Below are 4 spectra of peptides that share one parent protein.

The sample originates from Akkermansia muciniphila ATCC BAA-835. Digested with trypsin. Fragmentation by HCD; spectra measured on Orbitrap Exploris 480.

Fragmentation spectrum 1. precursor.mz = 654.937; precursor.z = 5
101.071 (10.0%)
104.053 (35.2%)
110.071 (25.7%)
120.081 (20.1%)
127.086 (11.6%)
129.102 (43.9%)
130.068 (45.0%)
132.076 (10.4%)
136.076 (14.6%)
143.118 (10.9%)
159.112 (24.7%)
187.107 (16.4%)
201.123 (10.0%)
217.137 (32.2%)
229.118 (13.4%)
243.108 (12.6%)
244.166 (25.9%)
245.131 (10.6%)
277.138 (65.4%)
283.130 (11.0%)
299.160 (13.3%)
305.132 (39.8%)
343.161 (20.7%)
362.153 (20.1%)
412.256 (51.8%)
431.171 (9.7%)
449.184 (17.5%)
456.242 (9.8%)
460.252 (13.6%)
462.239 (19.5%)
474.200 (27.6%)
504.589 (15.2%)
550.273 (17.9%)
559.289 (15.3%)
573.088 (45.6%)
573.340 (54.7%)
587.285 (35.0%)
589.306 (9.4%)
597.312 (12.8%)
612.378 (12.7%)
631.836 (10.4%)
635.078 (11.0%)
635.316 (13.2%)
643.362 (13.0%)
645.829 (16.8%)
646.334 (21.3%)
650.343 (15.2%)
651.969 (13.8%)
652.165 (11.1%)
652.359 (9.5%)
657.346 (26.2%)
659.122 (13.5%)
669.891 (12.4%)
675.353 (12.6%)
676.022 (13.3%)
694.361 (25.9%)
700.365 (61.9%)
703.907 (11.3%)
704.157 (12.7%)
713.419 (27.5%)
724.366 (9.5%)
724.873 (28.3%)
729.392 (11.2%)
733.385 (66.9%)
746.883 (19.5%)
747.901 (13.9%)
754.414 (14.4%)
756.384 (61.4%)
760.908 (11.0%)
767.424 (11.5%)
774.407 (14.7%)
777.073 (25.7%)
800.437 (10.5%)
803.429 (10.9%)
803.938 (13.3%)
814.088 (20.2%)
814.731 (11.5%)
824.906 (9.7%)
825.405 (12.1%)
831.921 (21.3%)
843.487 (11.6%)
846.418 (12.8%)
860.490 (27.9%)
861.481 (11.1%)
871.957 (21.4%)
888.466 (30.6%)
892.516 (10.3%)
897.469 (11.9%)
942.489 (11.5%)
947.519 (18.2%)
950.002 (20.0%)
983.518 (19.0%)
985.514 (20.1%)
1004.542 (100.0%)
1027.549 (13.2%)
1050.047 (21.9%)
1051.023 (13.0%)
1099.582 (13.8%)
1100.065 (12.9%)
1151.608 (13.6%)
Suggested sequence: MINDLINQMVEAGVHLGHQTRKWHPSMK, 99%
Fragment assignments: 733.39 [y19^3], 700.37 [b6], 129.10 [y1-H2O], 104.05 [M immonium], 587.29 [b5], 217.14 [a2], 474.20 [b4], 657.35 [y17^3], 777.07 [y20^3], 110.07 [H immonium], 1050.05 [y18^2], 871.96 [y14^2], 343.16 [IND internal], 985.51 [y17^2], 950.00 [y16^2], 462.24 [y4], 746.88 [y12^2], 559.29 [a5], 1099.58 [y19^2], 803.94 [y13^2 M+1], 1051.02 [b19^2], 825.41 [b15-NH3^2 M+1], 942.49 [b8], 803.43 [y13^2], 245.13 [b2], 101.07 [Q immonium], 824.91 [b15-NH3^2]

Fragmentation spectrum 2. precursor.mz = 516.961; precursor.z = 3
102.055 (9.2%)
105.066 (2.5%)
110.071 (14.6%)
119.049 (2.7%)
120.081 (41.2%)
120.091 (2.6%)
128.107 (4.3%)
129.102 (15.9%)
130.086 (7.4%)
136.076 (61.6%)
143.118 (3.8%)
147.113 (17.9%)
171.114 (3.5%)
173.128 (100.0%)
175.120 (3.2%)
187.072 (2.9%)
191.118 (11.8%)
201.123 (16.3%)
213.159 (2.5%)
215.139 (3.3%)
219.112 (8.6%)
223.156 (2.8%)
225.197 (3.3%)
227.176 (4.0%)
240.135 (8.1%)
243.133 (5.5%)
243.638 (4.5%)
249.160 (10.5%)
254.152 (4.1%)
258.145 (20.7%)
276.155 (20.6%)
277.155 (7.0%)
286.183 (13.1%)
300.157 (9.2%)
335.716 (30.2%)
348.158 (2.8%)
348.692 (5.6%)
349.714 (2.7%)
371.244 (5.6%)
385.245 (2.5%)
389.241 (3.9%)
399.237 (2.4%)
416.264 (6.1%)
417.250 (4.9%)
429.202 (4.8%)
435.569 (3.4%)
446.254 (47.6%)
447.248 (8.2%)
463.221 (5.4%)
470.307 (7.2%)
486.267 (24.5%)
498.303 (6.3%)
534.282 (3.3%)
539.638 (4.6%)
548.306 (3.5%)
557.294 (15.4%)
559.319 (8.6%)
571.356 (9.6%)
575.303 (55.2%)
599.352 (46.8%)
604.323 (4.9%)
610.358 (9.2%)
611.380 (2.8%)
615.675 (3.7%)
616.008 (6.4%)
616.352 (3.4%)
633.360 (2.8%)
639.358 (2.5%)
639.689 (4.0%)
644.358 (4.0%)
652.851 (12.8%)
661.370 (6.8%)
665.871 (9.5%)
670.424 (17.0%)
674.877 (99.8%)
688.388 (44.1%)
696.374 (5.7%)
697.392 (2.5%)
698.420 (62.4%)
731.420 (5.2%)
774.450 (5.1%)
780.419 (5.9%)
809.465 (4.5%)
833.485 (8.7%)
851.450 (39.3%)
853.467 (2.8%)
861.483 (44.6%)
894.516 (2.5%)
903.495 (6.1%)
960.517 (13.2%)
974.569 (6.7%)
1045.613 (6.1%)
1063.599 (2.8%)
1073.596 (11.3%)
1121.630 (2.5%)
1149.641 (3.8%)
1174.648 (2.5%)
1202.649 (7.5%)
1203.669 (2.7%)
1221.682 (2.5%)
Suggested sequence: SIERLVYLEGIEK, 99%
Fragment assignments: 173.13 [a2], 674.88 [y11^2], 698.42 [b6], 136.08 [Y immonium], 575.30 [y5], 599.35 [b5], 861.48 [b7], 688.39 [y6], 851.45 [y7], 486.27 [b4], 258.15 [y2-H2O], 276.16 [y2], 147.11 [y1], 670.42 [a6], 201.12 [b2], 129.10 [y1-H2O], 557.29 [y5-H2O], 249.16 [YL-CO internal], 571.36 [a5], 665.87 [y11-H2O^2], 102.06 [E immonium], 610.36 [y10^2], 300.16 [LEG internal], 833.49 [a7], 130.09 [y1-NH3], 277.16 [YL internal], 974.57 [b8], 498.30 [ERLV internal], 243.13 [IE internal], 463.22 [YLEG internal], 731.42 [y12^2], 243.64 [b4^2], 389.24 [y3], 143.12 [GI-CO internal], 171.11 [GI internal], 215.14 [IE-CO internal], 187.07 [EG internal], 1063.60 [y9], 349.71 [b6^2], 213.16 [LV internal], 399.24 [IER internal]

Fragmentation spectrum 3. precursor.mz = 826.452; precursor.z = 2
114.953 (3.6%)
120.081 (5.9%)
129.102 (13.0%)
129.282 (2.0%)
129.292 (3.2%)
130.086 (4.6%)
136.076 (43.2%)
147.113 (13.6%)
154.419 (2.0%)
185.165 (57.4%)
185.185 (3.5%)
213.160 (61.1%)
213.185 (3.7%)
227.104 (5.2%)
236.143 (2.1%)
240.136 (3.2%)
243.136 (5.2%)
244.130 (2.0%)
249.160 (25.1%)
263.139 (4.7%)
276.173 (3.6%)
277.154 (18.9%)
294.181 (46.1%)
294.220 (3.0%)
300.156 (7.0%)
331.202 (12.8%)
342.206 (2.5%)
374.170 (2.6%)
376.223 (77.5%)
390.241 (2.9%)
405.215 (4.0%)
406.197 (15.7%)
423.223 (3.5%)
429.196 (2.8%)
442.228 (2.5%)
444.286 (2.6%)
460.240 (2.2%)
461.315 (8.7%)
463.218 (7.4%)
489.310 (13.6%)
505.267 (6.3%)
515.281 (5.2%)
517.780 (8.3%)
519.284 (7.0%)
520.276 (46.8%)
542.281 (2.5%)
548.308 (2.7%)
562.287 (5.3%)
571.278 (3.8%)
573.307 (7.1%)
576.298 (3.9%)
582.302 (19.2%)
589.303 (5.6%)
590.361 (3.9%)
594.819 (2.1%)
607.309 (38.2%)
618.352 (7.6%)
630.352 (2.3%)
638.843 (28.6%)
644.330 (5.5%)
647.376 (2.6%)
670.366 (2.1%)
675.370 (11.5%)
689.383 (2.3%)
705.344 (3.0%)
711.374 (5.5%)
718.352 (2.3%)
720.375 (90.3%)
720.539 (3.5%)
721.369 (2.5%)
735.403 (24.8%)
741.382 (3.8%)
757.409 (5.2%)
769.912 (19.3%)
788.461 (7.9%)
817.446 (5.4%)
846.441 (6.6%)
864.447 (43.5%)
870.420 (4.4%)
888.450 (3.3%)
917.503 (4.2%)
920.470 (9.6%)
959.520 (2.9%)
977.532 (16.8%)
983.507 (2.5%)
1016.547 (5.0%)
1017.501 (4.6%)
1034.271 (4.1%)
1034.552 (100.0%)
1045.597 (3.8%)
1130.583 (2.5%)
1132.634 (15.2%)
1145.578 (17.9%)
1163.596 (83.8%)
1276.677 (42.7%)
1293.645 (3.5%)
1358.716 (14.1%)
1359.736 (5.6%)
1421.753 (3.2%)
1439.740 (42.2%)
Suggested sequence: LVYLEGIEKSPEFK, 99%
Fragment assignments: 1034.55 [y9], 720.38 [y12^2], 1163.60 [y10], 376.22 [b3], 213.16 [b2], 185.17 [a2], 520.28 [y4], 294.18 [y2], 864.45 [y7], 136.08 [Y immonium], 1276.68 [y11], 1439.74 [y12], 607.31 [y5], 638.84 [y11^2], 735.40 [y6], 769.91 [y13^2], 582.30 [y10^2], 277.15 [y2-NH3], 1145.58 [y10-H2O], 977.53 [y8], 406.20 [y3-NH3], 1132.63 [b10], 1358.72 [b12], 147.11 [y1], 489.31 [b4], 129.10 [y1-H2O], 675.37 [b6], 461.32 [a4], 517.78 [y9^2], 788.46 [b7], 618.35 [b5], 463.22 [YLEG internal], 300.16 [LEG internal], 846.44 [y7-H2O], 505.27 [VYLE internal], 120.08 [F immonium], 589.30 [y5-H2O], 711.37 [y12-H2O^2], 817.45 [p-H2O^2], 227.10 [PE internal], 243.14 [LE internal], 1016.55 [y9-H2O], 263.14 [VY internal], 130.09 [y1-NH3], 917.50 [b8], 405.22 [y3-H2O], 1045.60 [b9], 423.22 [y3], 959.52 [y8-H2O], 429.20 [EGIE internal], 374.17 [PEF internal], 647.38 [a6], 442.23 [EKSP internal]

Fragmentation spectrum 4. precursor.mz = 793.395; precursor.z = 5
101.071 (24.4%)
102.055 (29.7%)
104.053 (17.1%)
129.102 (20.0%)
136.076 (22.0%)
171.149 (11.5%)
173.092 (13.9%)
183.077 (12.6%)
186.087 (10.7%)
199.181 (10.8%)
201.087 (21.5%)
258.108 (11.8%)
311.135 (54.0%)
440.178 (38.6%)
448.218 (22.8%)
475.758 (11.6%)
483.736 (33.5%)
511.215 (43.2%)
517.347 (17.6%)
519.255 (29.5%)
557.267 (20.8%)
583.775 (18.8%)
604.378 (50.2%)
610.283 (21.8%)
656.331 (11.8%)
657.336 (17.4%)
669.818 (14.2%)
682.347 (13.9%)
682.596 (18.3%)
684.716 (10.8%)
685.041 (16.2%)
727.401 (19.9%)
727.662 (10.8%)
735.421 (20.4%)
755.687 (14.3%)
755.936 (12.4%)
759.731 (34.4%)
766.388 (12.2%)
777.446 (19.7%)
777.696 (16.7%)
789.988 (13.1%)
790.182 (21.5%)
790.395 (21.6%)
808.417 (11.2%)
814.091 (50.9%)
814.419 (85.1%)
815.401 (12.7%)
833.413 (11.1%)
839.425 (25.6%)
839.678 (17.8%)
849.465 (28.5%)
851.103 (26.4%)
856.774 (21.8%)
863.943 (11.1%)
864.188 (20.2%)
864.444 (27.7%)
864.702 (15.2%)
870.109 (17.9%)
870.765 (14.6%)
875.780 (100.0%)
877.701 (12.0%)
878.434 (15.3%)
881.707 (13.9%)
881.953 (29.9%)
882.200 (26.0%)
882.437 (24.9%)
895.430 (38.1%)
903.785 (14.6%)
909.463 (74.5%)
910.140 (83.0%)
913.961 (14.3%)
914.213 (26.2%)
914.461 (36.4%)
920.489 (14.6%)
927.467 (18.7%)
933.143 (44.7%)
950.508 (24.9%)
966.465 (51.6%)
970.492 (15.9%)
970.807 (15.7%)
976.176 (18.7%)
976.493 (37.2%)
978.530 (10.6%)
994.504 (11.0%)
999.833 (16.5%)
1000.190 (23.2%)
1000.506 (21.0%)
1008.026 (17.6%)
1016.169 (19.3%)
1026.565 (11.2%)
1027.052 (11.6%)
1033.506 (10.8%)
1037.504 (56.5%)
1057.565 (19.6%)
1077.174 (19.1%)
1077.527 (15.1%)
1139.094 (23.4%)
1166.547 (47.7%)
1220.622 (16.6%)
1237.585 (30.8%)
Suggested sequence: [Gln->pyro-Glu]-QAQEAVREAAEATGQYYVNHRWLGGMLTNMSTIRK, 99%
Fragment assignments: 875.78 [y22^3], 814.42 [y20^3 M+1], 909.46 [y23^3], 1037.50 [b10], 311.14 [b3], 966.47 [b9], 814.09 [y20^3], 604.38 [y5], 1166.55 [b11], 933.14 [y24^3], 511.22 [b5], 440.18 [b4], 895.43 [b8], 759.73 [y19^3], 483.74 [b9^2], 1237.59 [b12], 102.06 [E immonium], 519.26 [b10^2], 849.47 [y7], 950.51 [y8], 101.07 [Q immonium], 1139.09 [y19^2], 448.22 [b8^2], 136.08 [Y immonium], 610.28 [b6], 856.77 [y21^3], 790.18 [p-NH3^5 M+1], 201.09 [EA internal], 735.42 [y6], 129.10 [y1-H2O], 1057.57 [y18^2], 583.78 [b11^2], 517.35 [y4], 1008.03 [y17^2], 104.05 [M immonium], 1220.62 [y20^2], 999.83 [y26^3], 669.82 [b13^2], 173.09 [AT internal], 789.99 [p-NH3^5], 183.08 [b2], 766.39 [b7], 258.11 [QE internal], 475.76 [y8^2], 186.09 [GQ internal]

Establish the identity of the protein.
Small ribosomal subunit protein uS2 (rpsB, B2UPX6).

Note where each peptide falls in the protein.
MINDLINQMVEAGVHLGHQTRKWHPSMK (1-28), QAQEAVREAAEATGQYYVNHRWLGGMLTNMSTIRK (75-109), SIERLVYLEGIEK (110-122), LVYLEGIEKSPEFK (114-127).

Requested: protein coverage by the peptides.
In residues: 81 of 231, or 35%.